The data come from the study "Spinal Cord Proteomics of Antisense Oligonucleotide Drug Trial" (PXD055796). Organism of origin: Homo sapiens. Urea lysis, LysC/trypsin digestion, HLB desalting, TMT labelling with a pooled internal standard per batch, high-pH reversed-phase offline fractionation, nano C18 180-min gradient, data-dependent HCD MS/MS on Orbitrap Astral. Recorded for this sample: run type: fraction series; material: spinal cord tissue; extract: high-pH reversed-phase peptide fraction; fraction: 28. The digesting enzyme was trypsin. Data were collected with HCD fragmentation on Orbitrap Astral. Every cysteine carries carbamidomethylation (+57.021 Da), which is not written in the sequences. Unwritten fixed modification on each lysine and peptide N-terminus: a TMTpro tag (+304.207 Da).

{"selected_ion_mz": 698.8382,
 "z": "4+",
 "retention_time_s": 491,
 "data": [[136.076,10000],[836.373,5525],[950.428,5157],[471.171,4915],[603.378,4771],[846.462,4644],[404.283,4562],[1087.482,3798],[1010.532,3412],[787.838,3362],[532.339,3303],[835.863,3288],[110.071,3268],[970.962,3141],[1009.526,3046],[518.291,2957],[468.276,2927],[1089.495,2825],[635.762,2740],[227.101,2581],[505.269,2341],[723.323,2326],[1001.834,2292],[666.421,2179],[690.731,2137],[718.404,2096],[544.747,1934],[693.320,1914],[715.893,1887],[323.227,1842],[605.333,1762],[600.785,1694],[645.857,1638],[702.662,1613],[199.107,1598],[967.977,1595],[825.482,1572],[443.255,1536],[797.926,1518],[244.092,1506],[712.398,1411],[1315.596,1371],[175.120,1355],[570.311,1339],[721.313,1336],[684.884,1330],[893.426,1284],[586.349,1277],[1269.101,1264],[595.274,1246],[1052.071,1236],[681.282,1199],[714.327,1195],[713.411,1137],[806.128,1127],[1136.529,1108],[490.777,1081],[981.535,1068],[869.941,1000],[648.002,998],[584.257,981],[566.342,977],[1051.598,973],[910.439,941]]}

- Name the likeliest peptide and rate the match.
  VQADQYIPEEDIHGEMDTIER [0.99]

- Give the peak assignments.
  imm. H 110.071; imm. Y 136.076; y1+ 175.120; b1+ 404.283; int(PEED) 471.171; y4+ 518.291; b2+ 532.339; int(PEEDI) 584.257; b3-NH3+ 586.349; y15+++ 595.274; y10++ 600.785; b3+ 603.378; b4+ 718.404; int(PEEDIH) 721.313; y14++ 835.863; b5+ 846.462; y8+ 950.428; a6+ 981.535; b6+ 1009.526; b6+ isotope 1010.532; y9+ 1087.482; y11+ 1315.596